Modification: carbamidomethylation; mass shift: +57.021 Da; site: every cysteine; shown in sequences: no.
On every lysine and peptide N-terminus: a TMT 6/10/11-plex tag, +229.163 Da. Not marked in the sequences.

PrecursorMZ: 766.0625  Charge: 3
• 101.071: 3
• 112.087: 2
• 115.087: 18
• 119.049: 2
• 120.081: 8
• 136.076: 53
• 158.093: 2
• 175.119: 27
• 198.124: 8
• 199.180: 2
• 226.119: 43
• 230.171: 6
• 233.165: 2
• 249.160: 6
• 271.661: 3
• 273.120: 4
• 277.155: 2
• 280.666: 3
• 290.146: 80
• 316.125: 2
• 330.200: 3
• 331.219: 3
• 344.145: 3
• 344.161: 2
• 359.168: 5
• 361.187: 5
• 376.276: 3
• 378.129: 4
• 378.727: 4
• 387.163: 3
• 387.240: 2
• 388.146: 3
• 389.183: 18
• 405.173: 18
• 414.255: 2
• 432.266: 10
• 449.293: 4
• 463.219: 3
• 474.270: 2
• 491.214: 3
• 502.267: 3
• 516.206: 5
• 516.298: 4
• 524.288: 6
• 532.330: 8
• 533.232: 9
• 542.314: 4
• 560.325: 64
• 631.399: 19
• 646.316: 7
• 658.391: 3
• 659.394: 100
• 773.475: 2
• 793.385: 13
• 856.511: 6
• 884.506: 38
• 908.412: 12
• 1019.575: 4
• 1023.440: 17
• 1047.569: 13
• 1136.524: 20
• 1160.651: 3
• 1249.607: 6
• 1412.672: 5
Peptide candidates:
1. TTQVPQYILDDFIQN(deam)DR (99%)
Elemental formula: C99[13C]4H159N24[15N]O34
Calculated monoisotopic mass: 2295.1586 Da
Mass error: +3.1 ppm
Intensity explained: 89%
Cleavages seen: 15 of 16
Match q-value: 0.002
Protein's organism: Rattus norvegicus
Stretches of unproven order: P5-Q6
Peak assignments:
101.071: immonium Q
112.087: immonium R-NH3
120.081: immonium F
136.076: immonium Y
158.093: y1-NH3+
175.119: y1+
198.124: internal PQ-CO
226.119: internal PQ
230.171: intact tag
249.160: internal YI-CO
273.120: y2-NH3+
277.155: internal YI
290.146: y2+
331.219: b1+
344.145: internal LDD
378.129: internal DDF
387.163: y3-H2O+
388.146: y3-NH3+
389.183: internal PQY
405.173: y3+
414.255: b2-H2O+
432.266: b2+
491.214: internal LDDF
502.267: internal PQYI
516.206: y4-NH3+
532.330: a3+
533.232: y4+
542.314: b3-H2O+
560.325: b3+
631.399: a4+
646.316: y5+
659.394: b4+
793.385: y6+
856.511: a6+
884.506: b6+
908.412: y7+
1019.575: a7+
1023.440: y8+
1047.569: b7+
1136.524: y9+
1160.651: b8+
1249.607: y10+
1412.672: y11+

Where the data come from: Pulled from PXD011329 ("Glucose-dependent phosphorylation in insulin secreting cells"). Organism of origin: Rattus norvegicus. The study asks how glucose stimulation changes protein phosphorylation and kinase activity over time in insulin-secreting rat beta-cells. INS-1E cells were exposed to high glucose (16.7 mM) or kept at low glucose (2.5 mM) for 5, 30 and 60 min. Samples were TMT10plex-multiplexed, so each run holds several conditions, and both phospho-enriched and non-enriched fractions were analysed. The protease here was trypsin. Data acquired on LTQ Orbitrap Elite.